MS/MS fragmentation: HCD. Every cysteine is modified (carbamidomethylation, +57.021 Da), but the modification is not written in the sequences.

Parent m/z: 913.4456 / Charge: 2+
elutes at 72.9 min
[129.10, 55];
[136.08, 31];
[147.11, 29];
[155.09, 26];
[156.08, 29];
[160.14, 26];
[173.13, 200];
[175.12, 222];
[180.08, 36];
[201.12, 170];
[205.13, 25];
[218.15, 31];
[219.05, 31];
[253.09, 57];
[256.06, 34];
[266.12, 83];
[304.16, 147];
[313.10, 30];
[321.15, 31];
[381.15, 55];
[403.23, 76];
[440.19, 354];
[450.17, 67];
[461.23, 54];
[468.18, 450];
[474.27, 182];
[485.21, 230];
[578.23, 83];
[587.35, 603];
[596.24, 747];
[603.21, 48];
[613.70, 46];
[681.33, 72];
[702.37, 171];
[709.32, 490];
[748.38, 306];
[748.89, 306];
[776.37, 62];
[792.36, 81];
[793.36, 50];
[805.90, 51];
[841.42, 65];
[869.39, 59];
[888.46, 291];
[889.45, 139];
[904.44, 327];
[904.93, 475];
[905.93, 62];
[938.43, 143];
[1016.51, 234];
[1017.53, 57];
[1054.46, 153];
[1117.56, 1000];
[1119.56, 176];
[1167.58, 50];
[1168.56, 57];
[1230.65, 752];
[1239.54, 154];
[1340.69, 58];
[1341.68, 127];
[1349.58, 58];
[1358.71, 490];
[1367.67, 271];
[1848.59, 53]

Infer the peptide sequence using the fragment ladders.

The neutral mass is 1824.877 Da for the 2+ precursor at m/z 913.4456.

y ladder as read from the C-terminus, with water plus a proton (19.018) as the base:
y1 175.12: +156.10 = R
y2 304.16: +129.04 = E
y3 403.23: +99.07 = V
y4 474.27: +71.04 = A
y5 587.35: +113.08 = L/I
y6 702.37: +115.02 = D
y7 888.46: +186.09 = W
y8 1016.51: +128.05 = Q
y9 1117.56: +101.05 = T
y10 1230.65: +113.09 = L/I
y11 1358.71: +128.06 = Q
Interval from the last y ion to the full peptide (MH+): 467.17 = a gap, left open

b ladder, starting at 1.007 for a proton, read from the N-terminus:
b? 468.18: +467.17 = a gap, left open
b? 596.24: +128.06 = Q
b? 709.32: +113.08 = L/I
b? 938.43: +229.11 = a gap consistent with Q + T
b? 1239.54: +301.11 = a gap consistent with D + W

Sequence with mass gaps: {467.17}QLTQWDLAVER. L = Leu or Ile.

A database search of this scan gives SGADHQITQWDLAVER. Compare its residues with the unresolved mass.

467.17: SGADH, 467.176 by calculation
The peptide's calculated mass is 1824.875 Da.

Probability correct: 0.99
Peak labels: y1 175.12, internal DH 253.09, internal HQ 266.12, y2 304.16, internal DHQ 381.15, y3 403.23, a5 440.19, b5-H2O 450.17, b5 468.18, y4 474.27, b6-H2O 578.23, y5 587.35, b6 596.24, a7 681.33, y6 702.37, b7 709.32, y12(2+) 748.38, y12(2+)+i 748.89, b8-H2O 792.36, b8-NH3 793.36, y13(2+) 805.90, y14(2+) 841.42, y7 888.46, precursor-H2O(2+) 904.44, precursor-NH3(2+) 904.93, b9 938.43, y8 1016.51, y9 1117.56, y10 1230.65, b11 1239.54, y11-H2O 1340.69, y11-NH3 1341.68, y11 1358.71